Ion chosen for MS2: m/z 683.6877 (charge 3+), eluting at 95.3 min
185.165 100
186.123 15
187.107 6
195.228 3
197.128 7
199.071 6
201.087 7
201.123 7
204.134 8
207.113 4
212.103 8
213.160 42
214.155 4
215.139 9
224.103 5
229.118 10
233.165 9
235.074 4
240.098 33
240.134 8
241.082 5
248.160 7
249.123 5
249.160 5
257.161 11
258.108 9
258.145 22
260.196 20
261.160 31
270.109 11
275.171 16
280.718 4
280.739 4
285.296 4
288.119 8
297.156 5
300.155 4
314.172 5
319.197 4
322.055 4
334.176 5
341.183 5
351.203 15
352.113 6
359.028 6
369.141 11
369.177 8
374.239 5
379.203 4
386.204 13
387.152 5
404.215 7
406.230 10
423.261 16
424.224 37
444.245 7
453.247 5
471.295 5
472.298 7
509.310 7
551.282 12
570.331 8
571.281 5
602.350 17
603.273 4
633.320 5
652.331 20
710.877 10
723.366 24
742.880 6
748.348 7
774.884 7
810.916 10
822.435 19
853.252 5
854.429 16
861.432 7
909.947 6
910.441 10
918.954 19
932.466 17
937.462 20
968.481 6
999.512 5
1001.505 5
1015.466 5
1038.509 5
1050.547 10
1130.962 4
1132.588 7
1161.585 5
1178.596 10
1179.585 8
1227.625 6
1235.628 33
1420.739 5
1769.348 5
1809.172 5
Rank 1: LVESAEGKGQLDVATFEQK, confident
Chemical formula: C89H145N23O32
Intensity explained: 54%
Bonds covered: 15 of 18
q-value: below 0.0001
Species: Chlorobaculum tepidum
Neutral mass: 2048.041 Da
Identified fragments: 185.165 = a2; 213.160 = b2; 1235.628 = y11; 240.098 = EQ-H2O internal; 723.366 = y6; 258.145 = y2-NH3; 937.462 = y8; 652.331 = y5; 822.435 = y7; 918.954 = y17²⁺; 854.429 = y16²⁺; 275.171 = y2; 186.123 = GK internal; 386.204 = y3-H2O; 551.282 = y4; 257.161 = y2-H2O; 270.109 = ESA-H2O internal; 1050.547 = y9; 229.118 = VE internal; 810.916 = y15²⁺; 910.441 = y17-NH3²⁺; 1178.596 = y10; 710.877 = y13²⁺; 258.108 = EQ internal; 288.119 = ESA internal; 404.215 = y3; 201.123 = VE-CO internal; 201.087 = AE internal; 968.481 = y18²⁺; 909.947 = y17-H2O²⁺; 1227.625 = b12; 249.123 = TF internal; 1420.739 = y13; 1161.585 = y10-NH3; 999.512 = b10

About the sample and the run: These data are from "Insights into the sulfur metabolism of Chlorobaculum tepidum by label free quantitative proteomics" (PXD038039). Sample: Chlorobaculum tepidum TLS. The digest was prepared with trypsin. The fragmentation method was HCD.